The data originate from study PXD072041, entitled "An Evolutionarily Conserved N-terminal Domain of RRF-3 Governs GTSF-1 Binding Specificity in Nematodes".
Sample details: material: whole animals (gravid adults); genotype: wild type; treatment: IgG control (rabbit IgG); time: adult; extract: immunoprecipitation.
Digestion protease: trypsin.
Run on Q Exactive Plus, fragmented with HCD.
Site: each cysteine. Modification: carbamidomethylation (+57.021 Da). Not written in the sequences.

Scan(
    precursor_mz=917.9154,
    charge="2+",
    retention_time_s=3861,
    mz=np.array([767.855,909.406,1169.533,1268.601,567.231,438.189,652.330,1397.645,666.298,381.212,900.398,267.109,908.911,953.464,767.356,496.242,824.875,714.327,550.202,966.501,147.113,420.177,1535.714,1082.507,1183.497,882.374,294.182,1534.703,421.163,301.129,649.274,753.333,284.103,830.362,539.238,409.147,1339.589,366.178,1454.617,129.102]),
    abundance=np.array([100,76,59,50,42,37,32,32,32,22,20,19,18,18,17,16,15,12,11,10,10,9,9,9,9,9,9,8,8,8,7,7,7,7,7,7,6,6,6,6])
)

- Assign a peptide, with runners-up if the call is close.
  WNHEVSESVDGVDSFK (prob. 99%)

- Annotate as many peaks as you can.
  - 129.102: y1-H2O
- 147.113: y1
- 267.109: int HE
- 284.103: b2-NH3
- 294.182: y2
- 301.129: b2
- 366.178: int HEV
- 381.212: y3
- 420.177: b3-H2O
- 421.163: b3-NH3
- 438.189: b3
- 496.242: y4
- 539.238: a4
- 550.202: b4-NH3
- 567.231: b4
- 649.274: b5-NH3
- 652.330: y6
- 666.298: b5
- 753.333: b6
- 767.356: y7
- 767.855: y14 2+
- 824.875: y15 2+
- 882.374: b7
- 908.911: p-H2O 2+
- 909.406: p-NH3 2+
- 953.464: y9
- 1082.507: y10
- 1169.533: y11
- 1183.497: b10
- 1268.601: y12
- 1339.589: b12
- 1397.645: y13
- 1454.617: b13
- 1534.703: y14
- 1535.714: y14 13C

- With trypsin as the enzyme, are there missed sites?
  The peptide contains none.